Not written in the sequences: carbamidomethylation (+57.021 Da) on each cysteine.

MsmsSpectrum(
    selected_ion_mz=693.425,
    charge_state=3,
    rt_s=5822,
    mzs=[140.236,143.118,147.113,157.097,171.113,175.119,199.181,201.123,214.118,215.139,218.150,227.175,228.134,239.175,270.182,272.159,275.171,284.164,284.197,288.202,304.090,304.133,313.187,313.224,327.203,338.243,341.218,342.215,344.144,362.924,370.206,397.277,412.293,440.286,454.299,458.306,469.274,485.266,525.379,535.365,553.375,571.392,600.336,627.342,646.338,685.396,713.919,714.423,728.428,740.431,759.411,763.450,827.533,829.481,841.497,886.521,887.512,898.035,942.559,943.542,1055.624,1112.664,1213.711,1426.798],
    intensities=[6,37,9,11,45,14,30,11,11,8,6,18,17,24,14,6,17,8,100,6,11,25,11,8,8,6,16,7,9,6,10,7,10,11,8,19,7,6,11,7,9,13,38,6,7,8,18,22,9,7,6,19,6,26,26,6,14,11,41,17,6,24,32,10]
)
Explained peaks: {"147.113": "y1+ +K", "218.150": "y2+ +A", "275.171": "y3+ +G", "600.336": "y6+ +PVE", "728.428": "y7+ +K", "829.481": "y8+ +T", "942.559": "y9+ +I", "1112.664": "y11+ +GI", "1213.711": "y12+ +T", "685.396": "y14++ +GV", "713.919": "y15++ +G", "763.450": "y16++ +V", "841.497": "y18++ +GV", "898.035": "y19++ +L", "171.113": "b2+ +GL", "284.197": "b3+ +L", "397.277": "b4+ +L", "454.299": "b5+ +G", "553.375": "b6+ +V", "201.123": "y2-NH3+", "485.266": "y5-H2O+", "535.365": "b6-H2O+", "143.118": "a2+", "525.379": "a6+", "157.097": "internal GV", "199.181": "internal LL-CO", "214.118": "internal VGG", "215.139": "internal IT", "227.175": "internal LL", "270.182": "internal LGV", "272.159": "internal TGI", "313.187": "internal GVVG", "327.203": "internal TKP", "440.286": "internal ITKP", "714.423": "y15++ isotope"}
Top hit: GLLLGVVGGVTGIITKPVEGAK
Posterior probability: 99%
Modified residues: none; Monoisotopic mass: 2077.2511 Da; Bonds covered: 16 of 21; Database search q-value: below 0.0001; Protein match: Vacuolar protein sorting 13 homolog C (VPS13C, E1BPX1); Protein positions: 3523-3544; Taxon: Bos taurus; Order not fixed by the main ion series: G1-L2, G9-V10, G12-I13, P17-E19

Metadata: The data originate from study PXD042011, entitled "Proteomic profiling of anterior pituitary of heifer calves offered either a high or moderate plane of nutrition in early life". The sample under study is from Bos taurus. Recorded for this sample: material: anterior pituitary; time: 21 weeks of age. Protein cleavage by trypsin. Mass spectrometer: Q Exactive HF. Fragmentation method: HCD.